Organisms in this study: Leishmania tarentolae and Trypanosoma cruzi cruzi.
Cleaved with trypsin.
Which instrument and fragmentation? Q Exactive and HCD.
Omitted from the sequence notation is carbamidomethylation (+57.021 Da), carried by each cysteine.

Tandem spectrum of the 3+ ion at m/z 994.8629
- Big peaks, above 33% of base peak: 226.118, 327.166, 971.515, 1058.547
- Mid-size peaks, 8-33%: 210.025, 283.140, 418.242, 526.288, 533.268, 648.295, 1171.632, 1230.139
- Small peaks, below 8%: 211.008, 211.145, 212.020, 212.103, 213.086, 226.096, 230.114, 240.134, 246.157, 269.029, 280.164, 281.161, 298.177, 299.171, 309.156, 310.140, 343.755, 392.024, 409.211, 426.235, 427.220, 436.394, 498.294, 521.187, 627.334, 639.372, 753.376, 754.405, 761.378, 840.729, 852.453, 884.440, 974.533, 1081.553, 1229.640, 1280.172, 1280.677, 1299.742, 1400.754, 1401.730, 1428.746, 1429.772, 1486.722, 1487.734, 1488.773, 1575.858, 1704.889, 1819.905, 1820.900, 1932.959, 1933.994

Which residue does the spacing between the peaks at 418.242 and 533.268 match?
Delta = 115.026; match: aspartate (D) (residue mass 115.027).

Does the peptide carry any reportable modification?
No, there is none to report.

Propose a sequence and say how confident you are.
VVPQTPVTEVIDEFEKLSPLIDDTAAR (0.99)

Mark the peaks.
246.157 = y2 | 418.242 = y4 | 533.268 = y5 | 648.295 = y6 | 761.378 = y7 | 971.515 = y9 | 1058.547 = y10 | 1171.632 = y11 | 1299.742 = y12 | 1704.889 = y15 | 1819.905 = y16 | 1229.640 = y22++ | 1280.172 = y23++ | 280.164 = internal TPV-H2O | 298.177 = internal TPV | 309.156 = internal PQT-H2O | 327.166 = internal PQT | 426.235 = internal VPQT | 427.220 = internal PVTE | 521.187 = internal DEFE | 526.288 = internal PVTEV | 639.372 = internal PVTEVI | 1230.139 = y22++ isotope | 1280.677 = y23++ isotope | 1820.900 = y16 isotope